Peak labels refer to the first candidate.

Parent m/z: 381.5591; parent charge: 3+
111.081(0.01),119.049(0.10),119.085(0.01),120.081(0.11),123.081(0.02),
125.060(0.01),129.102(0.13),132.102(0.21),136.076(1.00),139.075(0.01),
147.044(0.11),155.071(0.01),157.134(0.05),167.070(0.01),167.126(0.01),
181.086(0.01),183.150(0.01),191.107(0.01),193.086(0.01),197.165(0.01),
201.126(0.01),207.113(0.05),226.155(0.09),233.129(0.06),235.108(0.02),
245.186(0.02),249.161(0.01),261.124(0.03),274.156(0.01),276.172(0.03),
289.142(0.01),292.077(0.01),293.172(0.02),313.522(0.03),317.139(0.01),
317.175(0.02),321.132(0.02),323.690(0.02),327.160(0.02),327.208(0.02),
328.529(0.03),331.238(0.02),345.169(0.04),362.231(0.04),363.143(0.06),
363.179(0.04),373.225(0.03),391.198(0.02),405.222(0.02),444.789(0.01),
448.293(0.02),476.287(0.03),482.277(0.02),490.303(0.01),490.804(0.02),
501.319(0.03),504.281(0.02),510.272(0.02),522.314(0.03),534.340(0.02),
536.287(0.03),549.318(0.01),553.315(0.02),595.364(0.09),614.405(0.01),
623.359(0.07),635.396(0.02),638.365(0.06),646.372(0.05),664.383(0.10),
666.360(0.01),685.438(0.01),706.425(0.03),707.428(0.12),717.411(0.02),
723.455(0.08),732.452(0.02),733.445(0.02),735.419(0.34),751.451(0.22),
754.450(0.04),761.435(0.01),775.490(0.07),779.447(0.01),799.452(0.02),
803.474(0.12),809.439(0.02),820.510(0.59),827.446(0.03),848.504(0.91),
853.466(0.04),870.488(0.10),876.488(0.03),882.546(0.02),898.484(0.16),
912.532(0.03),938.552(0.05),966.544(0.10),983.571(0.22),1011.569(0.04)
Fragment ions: y1 (132.10) | y2 (245.19) | y6 (754.45) | y7 (882.55) | y8²⁺ (490.30) | b2 (261.12) | b4 (536.29) | b5 (664.38) | b6 (827.45) | b7 (898.48) | b8 (1011.57) | b5-H2O (646.37) | b5-H2O²⁺ (323.69) | b6-H2O (809.44) | b6-H2O²⁺ (405.22) | a2 (233.13) | a6 (799.45) | a7 (870.49) | a8 (983.57) | PKF internal (373.23) | KYAL internal (476.29) | PKFK internal (501.32) | FKYA internal (510.27) | PKFKYA internal (735.42) | immonium F (120.08) | immonium Y (136.08)
Interpretation: YPKFKYALL (very strong, 99%)
Modifications: none | Formula: C59H87N11O12 | Explained intensity: 40% | Bonds covered: 8 of 8 | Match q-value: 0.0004 | Taxon: Homo sapiens | Order not shown by the fragments: none

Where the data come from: Sample from Homo sapiens. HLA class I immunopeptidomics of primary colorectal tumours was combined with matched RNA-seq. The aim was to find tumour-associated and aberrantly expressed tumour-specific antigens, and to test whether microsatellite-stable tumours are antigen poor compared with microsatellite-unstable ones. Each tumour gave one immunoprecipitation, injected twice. The sample: material: primary tumor tissue (colon); clinical group: colorectal adenocarcinoma; extract: HLA class I peptides (W6/32 immunoprecipitation). The peptides were measured without protease digestion. The experiment used Orbitrap Ascend as its mass spectrometer.